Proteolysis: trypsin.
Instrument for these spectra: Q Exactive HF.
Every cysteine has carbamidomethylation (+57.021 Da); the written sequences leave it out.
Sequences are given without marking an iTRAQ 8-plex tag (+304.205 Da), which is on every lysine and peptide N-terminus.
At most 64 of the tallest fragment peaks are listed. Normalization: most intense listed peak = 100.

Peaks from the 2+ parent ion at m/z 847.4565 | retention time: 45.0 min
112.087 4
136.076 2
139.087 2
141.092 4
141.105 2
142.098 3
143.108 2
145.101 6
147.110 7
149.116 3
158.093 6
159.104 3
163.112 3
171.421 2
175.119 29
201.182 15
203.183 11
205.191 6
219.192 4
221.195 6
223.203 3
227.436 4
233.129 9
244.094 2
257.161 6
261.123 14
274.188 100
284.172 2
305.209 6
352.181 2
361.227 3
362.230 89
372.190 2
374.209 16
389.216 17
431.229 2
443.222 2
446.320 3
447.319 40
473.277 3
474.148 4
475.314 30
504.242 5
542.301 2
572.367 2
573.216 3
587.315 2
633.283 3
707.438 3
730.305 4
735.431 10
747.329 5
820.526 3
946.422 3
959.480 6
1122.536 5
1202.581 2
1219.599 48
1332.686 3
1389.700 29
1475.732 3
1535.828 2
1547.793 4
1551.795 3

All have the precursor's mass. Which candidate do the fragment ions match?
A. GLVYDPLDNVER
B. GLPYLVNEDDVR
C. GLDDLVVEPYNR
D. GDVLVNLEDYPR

Option: B; peptide: GLPYLVNEDDVR. How many b and y ions does each candidate match? 5 for A, 14 for B, 5 for C and 3 for D.

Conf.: 99%
Marked peaks: [(274.188, "y_2"), (362.230, "b_1"), (1219.599, "y_10"), (447.319, "a_2"), (475.314, "b_2"), (175.119, "y_1"), (389.216, "y_3"), (374.209, "int LPY"), (261.123, "int PY"), (735.431, "b_4"), (233.129, "int PY-CO"), (158.093, "y_1-NH3"), (959.480, "y_8"), (257.161, "y_2-NH3"), (1122.536, "y_9"), (747.329, "y_6"), (504.242, "y_4"), (474.148, "int NEDD"), (112.087, "immonium R-NH3"), (730.305, "y_6-NH3"), (707.438, "a_4"), (1332.686, "y_11"), (633.283, "y_5"), (473.277, "int PYLV"), (587.315, "int PYLVN"), (136.076, "immonium Y"), (1202.581, "y_10-NH3"), (244.094, "int NE"), (572.367, "b_3"), (372.190, "y_3-NH3")]